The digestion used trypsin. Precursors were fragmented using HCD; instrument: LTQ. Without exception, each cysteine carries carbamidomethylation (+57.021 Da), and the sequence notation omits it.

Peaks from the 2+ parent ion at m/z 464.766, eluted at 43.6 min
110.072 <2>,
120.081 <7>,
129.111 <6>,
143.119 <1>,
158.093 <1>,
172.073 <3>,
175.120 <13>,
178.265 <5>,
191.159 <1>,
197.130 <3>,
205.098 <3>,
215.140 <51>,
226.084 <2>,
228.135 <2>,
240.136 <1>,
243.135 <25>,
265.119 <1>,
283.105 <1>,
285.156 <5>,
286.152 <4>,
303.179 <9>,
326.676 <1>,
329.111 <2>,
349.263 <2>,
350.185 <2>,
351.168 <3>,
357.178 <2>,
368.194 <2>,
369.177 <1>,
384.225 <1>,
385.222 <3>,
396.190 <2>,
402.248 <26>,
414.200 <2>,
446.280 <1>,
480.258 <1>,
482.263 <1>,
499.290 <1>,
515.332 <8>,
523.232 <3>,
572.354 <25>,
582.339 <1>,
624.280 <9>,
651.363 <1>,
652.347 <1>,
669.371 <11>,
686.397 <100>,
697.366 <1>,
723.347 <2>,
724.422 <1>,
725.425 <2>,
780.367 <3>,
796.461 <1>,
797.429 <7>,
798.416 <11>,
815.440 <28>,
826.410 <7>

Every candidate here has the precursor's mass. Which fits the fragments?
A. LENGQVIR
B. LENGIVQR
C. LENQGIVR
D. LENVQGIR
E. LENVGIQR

B, namely LENGIVQR. Compare the matched b and y ions: 8 for A, 10 for B, 6 for C, 6 for D and 7 for E.

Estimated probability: 0.99
Fragment annotation:
- 158.093: y1-NH3
- 172.073: internal-NG
- 175.120: y1
- 215.140: a2
- 228.135: internal-VQ
- 243.135: b2
- 285.156: internal-NGI
- 286.152: y2-NH3
- 303.179: y2
- 357.178: b3
- 384.225: internal-NGIV
- 385.222: y3-NH3
- 396.190: b4-H2O
- 402.248: y3
- 414.200: b4
- 515.332: y4
- 572.354: y5
- 669.371: y6-NH3
- 686.397: y6
- 797.429: y7-H2O
- 798.416: y7-NH3
- 815.440: y7